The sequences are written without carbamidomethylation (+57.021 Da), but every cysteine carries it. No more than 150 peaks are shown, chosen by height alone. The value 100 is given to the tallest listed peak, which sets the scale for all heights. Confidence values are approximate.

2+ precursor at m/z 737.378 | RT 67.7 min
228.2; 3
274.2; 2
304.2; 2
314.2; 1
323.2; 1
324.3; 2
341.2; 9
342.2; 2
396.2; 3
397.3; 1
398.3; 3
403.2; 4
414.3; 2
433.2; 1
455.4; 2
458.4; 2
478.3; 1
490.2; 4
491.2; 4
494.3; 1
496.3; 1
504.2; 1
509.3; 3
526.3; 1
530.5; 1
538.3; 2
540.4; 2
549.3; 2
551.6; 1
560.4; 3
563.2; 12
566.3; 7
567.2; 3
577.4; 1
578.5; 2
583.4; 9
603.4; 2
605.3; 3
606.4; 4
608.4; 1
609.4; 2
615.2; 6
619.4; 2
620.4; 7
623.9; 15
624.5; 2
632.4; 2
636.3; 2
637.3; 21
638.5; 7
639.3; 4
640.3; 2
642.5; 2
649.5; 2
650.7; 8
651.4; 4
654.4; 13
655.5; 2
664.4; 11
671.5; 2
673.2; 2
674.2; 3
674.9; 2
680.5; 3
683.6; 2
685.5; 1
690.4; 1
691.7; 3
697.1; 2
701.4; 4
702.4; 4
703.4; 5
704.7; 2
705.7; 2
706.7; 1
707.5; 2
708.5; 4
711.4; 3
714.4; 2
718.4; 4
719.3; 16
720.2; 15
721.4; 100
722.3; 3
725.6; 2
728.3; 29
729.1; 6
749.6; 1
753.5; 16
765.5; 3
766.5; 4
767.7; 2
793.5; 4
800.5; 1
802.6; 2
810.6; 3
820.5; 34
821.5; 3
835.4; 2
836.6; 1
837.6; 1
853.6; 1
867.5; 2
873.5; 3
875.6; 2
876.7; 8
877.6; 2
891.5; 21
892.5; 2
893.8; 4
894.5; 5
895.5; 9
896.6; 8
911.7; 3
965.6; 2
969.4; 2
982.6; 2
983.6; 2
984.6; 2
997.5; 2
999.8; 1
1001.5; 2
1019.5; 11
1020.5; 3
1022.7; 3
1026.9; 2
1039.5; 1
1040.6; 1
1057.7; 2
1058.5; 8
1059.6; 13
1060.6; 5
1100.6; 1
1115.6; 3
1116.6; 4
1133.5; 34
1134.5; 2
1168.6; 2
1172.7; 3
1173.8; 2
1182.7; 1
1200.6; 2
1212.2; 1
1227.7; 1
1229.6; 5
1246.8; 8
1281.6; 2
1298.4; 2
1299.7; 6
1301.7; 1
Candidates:
1) NLLNQAVGTCEVR: 99%
Elemental formula: C60H104N20O21S
Bonds covered: 11 of 12
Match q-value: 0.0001
Taxon: Bacillus subtilis
Neutral mass: 1472.741 Da
What each peak is:
- b2, 228.2
- y2, 274.2
- b3-NH3, 324.3
- b3, 341.2
- y3, 403.2
- b4, 455.4
- y4, 563.2
- b5-NH3, 566.3
- b5-NH3+i, 567.2
- b5, 583.4
- y11²⁺, 623.9
- b6-NH3, 637.3
- b6-NH3+i, 638.5
- b6, 654.4
- b6+i, 655.5
- y5, 664.4
- y6-H2O, 703.4
- y6, 721.4
- y6+i, 722.3
- precursor-H2O²⁺, 728.3
- b7, 753.5
- b8-NH3, 793.5
- b8, 810.6
- y7, 820.5
- y7+i, 821.5
- y8-H2O, 873.5
- y8, 891.5
- y8+i, 892.5
- b9-NH3, 894.5
- b9, 911.7
- y9-H2O, 1001.5
- y9, 1019.5
- y9+i, 1020.5
- y10-H2O, 1115.6
- y10-NH3, 1116.6
- y10, 1133.5
- y10+i, 1134.5
- b12, 1299.7

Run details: The sample was prepared from Bacillus subtilis subsp. subtilis str. 168. Conditions of this sample: strain: 168 trp+; material: cells; extract: trypsin digest; method: LTQ Orbitrap Elite, CID. Digestion was done with trypsin. Fragmentation was carried out by CID. Fragment m/z values are accurate only to about 0.5.